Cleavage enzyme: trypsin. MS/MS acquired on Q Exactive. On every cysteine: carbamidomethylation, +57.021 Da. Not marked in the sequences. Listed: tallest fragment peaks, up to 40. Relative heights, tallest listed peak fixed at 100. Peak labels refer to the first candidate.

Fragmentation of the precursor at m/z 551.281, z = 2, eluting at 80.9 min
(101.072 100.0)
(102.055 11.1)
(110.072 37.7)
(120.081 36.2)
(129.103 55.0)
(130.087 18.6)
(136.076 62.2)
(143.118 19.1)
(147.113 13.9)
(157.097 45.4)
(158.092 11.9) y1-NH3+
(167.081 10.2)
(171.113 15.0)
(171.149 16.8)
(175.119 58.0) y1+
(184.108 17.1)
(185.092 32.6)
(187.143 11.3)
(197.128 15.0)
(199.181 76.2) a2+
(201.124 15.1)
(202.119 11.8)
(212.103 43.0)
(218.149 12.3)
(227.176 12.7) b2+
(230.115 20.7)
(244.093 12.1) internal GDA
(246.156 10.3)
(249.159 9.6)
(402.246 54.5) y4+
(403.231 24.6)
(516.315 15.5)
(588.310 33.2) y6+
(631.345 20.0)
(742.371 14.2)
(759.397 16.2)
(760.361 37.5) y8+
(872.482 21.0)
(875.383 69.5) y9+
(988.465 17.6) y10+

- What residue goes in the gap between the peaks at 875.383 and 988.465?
  Gap of 113.082 observed, consistent with residue mass 113.084 for leucine or isoleucine (L/I).

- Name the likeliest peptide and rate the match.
  ILDGDADGAVR [0.99]

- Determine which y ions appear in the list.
  y1, y4, y6, y8, y9 and y10.

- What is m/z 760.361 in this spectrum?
  The peak at m/z 760.361 belongs to y8+, i.e. the last 8 residues (GDADGAVR), charge 1+.

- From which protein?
  FCD domain protein (L490_2542, A0ABR4RDG8), residues 210 to 220.

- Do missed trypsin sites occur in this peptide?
  No, none.